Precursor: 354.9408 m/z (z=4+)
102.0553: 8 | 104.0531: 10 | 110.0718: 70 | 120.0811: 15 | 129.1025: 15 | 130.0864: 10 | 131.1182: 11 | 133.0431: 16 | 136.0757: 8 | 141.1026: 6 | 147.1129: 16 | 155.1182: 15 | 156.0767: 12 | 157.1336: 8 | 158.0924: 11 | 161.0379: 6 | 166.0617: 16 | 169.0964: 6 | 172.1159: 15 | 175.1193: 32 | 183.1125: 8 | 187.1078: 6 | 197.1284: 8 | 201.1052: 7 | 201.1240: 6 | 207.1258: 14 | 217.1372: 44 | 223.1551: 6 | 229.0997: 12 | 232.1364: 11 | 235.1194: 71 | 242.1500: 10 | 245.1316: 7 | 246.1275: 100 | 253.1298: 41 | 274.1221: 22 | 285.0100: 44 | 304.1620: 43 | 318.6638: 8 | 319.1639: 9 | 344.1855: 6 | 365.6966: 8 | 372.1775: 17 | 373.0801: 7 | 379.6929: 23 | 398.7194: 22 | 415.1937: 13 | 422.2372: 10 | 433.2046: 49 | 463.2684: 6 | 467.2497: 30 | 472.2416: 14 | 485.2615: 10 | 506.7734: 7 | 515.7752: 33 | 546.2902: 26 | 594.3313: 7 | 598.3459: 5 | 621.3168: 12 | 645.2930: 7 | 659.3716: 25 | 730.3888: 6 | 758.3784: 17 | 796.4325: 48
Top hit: LC[Carbamidomethyl]LPHHILEER 0.99
Elemental formula: C62H101N19O17S | Error: -0.2 ppm | Cleavages seen: 9 of 10 | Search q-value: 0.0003
Matched peaks: 102.06 [E immonium], 110.07 [H immonium], 133.04 [C(cam) immonium], 158.09 [y1-NH3], 175.12 [y1], 207.13 [int(PH-CO)], 235.12 [int(PH)], 246.13 [a2], 274.12 [b2], 304.16 [y2], 344.19 [y8^3+], 372.18 [int(PHH)], 379.69 [b6^2+], 398.72 [y6^2+], 415.19 [y3-H2O], 433.20 [y3], 467.25 [y7^2+], 485.26 [int(LPHH)], 506.77 [y8-H2O^2+], 515.78 [y8^2+], 546.29 [y4], 598.35 [int(PHHIL)], 621.32 [b5], 659.37 [y5], 758.38 [b6], 796.43 [y6]

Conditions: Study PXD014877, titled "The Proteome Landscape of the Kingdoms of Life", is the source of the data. Recorded for this sample: organism: Gallus gallus; fraction: high-pH fraction 7. Protein digestion was performed with trypsin. Instrument = Q Exactive; fragmentation = HCD.